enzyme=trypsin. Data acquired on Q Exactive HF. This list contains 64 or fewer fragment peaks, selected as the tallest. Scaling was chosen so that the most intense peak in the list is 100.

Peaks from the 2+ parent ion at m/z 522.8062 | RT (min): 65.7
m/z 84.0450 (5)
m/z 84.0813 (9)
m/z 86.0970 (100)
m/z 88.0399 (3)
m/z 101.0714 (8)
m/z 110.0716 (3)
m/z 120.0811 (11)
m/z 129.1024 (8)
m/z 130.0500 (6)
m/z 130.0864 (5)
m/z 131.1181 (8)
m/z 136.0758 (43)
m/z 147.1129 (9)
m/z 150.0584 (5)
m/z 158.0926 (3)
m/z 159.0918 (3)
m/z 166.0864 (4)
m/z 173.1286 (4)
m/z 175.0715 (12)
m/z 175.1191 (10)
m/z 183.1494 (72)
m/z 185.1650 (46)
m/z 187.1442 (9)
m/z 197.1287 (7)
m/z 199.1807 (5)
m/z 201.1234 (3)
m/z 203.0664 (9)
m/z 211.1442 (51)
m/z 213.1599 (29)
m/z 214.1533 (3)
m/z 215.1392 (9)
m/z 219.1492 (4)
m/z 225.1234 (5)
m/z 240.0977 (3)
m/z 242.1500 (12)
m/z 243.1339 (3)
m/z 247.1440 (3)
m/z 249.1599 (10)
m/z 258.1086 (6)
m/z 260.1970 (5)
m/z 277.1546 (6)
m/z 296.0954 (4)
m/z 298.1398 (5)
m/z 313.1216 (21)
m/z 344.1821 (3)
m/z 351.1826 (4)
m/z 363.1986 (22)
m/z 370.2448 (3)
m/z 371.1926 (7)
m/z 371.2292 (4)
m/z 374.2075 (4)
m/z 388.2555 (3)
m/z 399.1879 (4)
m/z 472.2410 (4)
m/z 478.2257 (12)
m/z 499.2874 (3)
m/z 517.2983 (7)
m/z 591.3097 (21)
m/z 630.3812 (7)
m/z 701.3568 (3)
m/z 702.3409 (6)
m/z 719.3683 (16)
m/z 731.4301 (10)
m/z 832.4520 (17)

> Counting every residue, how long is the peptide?
It contains 9 residues.

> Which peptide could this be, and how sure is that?
VLLQIDSTR
How sure: confident, 99%

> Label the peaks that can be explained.
84.0450 Imm-Q-NH3, 86.0970 Imm-L/I, 88.0399 Imm-D, 101.0714 Imm-Q, 158.0926 y1-NH3+, 175.1191 y1+, 185.1650 a2+, 213.1599 b2+, 351.1826 y6-H2O++, 363.1986 y3+, 478.2257 y4+, 591.3097 y5+, 701.3568 y6-H2O+, 702.3409 y6-NH3+, 719.3683 y6+, 832.4520 y7+

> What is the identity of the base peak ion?
It is Imm-L/I at m/z 86.0970: the immonium ion of leucine or isoleucine.

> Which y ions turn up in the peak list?
y1, y3, y4, y5, y6 and y7.